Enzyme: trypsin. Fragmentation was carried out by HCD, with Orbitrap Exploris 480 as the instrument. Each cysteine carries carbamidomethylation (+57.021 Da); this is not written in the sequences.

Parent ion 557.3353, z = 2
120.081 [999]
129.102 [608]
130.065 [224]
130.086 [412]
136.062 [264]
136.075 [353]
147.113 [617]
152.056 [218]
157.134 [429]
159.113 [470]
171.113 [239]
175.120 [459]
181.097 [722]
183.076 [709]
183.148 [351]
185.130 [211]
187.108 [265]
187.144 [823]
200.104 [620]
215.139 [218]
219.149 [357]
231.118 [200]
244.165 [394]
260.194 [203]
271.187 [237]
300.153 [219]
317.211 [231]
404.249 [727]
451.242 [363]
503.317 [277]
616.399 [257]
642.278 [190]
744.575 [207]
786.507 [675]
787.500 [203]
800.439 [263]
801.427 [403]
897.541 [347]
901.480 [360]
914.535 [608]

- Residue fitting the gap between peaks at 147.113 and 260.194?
  Spacing 113.081 -> leucine or isoleucine (L/I), residue mass 113.084.

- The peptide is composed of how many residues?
  Length: 11 residues.

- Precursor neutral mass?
  Subtract 1.00728 from the m/z and multiply the result by 2: 1112.656 Da.

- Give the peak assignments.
  y1 +K at 147.113; y2 +I at 260.194; y4 +SG at 404.249; y5 +V at 503.317; y6 +L at 616.399; y8 +GL at 786.507; b2 +AQ at 200.104; y1-H2O at 129.102; y1-NH3 at 130.086; y9-NH3 at 897.541; b2-NH3 at 183.076

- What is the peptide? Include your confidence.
  1. AQQGLLVSGIK: 0.99

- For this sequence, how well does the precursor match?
  The calculated value is m/z 557.3350, and the resulting error is +0.6 ppm.

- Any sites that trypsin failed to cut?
  The peptide contains none.

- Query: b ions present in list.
  b2.